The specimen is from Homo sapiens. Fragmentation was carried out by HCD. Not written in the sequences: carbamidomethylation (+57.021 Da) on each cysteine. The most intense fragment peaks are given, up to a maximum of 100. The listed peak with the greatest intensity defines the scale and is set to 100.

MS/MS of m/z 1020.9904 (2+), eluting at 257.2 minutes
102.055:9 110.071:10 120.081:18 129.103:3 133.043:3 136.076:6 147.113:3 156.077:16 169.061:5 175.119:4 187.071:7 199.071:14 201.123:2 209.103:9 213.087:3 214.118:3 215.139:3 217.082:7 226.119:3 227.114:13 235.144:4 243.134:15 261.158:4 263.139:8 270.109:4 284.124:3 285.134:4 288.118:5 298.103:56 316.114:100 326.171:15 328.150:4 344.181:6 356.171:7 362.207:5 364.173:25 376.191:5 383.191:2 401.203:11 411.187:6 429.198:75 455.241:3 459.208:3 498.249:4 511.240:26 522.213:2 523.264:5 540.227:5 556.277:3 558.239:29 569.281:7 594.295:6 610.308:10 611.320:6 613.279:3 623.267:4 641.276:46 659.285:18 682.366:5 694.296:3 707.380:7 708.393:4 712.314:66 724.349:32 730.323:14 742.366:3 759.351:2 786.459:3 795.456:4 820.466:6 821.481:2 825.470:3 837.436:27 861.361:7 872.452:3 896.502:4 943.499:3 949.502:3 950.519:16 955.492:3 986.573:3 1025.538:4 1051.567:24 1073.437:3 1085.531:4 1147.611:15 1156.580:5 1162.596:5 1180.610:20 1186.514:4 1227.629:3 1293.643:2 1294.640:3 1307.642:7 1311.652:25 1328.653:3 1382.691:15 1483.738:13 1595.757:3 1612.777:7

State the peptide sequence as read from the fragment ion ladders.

Precursor m/z = 1020.9904, charge = 2+, neutral mass = 2039.966 Da.

The y series is read from the C-terminus and starts from water plus a proton (19.018):
y1 156.077: +137.059 = H
y2 227.114: +71.037 = A
y3 364.173: +137.059 = H
y4 511.240: +147.067 = F
y5 610.308: +99.068 = V
y6 724.349: +114.041 = N
y7 837.436: +113.087 = L/I
y8 950.519: +113.083 = L/I
y9 1051.567: +101.048 = T
y10 1180.610: +129.043 = E
y11 1311.652: +131.042 = M
y12 1382.691: +71.039 = A
y13 1483.738: +101.047 = T
y14 1612.777: +129.039 = E
What is left from the last y ion to MH+: 428.20 = residues not identified by this step

From the N-terminus, the b series, with one proton (1.007) as its origin:
b? 187.071: +186.064 = a mass that would fit W, or A + D, or E + G
b? 316.114: +129.043 = E
b? 429.198: +113.084 = L/I
b? 558.239: +129.041 = E
b? 659.285: +101.046 = T
b? 730.323: +71.038 = A
b? 861.361: +131.038 = M

These steps get as far as [186.064 Da]ELETAMETLLNVFHAH, leaving the gaps open. L is written for L/I.

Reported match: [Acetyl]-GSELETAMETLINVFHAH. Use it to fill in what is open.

[Acetyl]-GS accounts for the 186.064 gap (calc. 186.064).
Total: 2039.962 Da calculated, 2039.966 Da from the precursor.

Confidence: 0.99
Labelled peaks: 102.055 -> E immonium | 110.071 -> H immonium | 120.081 -> F immonium | 156.077 -> y1+ | 169.061 -> b2-H2O+ | 187.071 -> b2+ | 199.071 -> SE-H2O internal | 209.103 -> y2-H2O+ | 214.118 -> NV internal | 215.139 -> TL internal | 217.082 -> SE internal | 227.114 -> y2+ | 243.134 -> EL internal | 285.134 -> FH internal | 288.118 -> a3+ | 298.103 -> b3-H2O+ | 316.114 -> b3+ | 326.171 -> LET-H2O internal | 344.181 -> LET internal | 356.171 -> FHA internal | 364.173 -> y3+ | 401.203 -> a4+ | 411.187 -> b4-H2O+ | 429.198 -> b4+ | 455.241 -> VFHA internal | 459.208 -> SELE internal | 498.249 -> NVFH internal | 511.240 -> y4+ | 540.227 -> b5-H2O+ | 558.239 -> b5+ | 610.308 -> y5+ | 641.276 -> b6-H2O+ | 659.285 -> b6+ | 712.314 -> b7-H2O+ | 724.349 -> y6+ | 730.323 -> b7+ | 742.366 -> y13++ | 837.436 -> y7+ | 861.361 -> b8+ | 950.519 -> y8+ | 1051.567 -> y9+ | 1073.437 -> b10-H2O+ | 1162.596 -> y10-H2O+ | 1180.610 -> y10+ | 1293.643 -> y11-H2O+ | 1294.640 -> y11-H2O+ iso1 | 1311.652 -> y11+ | 1382.691 -> y12+ | 1483.738 -> y13+ | 1595.757 -> y14-NH3+ | 1612.777 -> y14+